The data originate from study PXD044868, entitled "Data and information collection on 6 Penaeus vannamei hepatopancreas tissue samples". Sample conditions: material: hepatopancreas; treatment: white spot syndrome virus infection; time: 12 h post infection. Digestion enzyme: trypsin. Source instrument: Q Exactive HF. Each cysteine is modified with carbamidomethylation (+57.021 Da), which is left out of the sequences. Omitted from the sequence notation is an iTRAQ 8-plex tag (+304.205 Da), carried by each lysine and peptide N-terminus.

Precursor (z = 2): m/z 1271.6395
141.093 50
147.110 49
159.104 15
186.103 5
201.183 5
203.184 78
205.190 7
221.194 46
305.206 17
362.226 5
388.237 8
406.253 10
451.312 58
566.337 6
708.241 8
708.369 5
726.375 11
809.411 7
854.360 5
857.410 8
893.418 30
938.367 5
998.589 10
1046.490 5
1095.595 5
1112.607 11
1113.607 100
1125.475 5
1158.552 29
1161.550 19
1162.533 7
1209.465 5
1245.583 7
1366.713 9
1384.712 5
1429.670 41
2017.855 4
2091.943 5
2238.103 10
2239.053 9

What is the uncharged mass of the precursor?
2541.264 Da. Working: subtract the proton mass 1.00728 from the m/z, then multiply by 2.

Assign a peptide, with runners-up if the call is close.
1. TCKDPSSPGFMCDK 99%

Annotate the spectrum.
1113.61 = b4, 451.31 = y1, 1429.67 = y10, 1158.55 = y7, 726.38 = y3, 406.25 = b1, 998.59 = b3, 1366.71 = b7-H2O, 857.41 = y4, 708.24 = int. PGFMCD, 1245.58 = y8, 566.34 = y2, 708.37 = y3-H2O, 1046.49 = b13 2+, 1384.71 = b7, 2091.94 = b13, 1095.60 = b4-H2O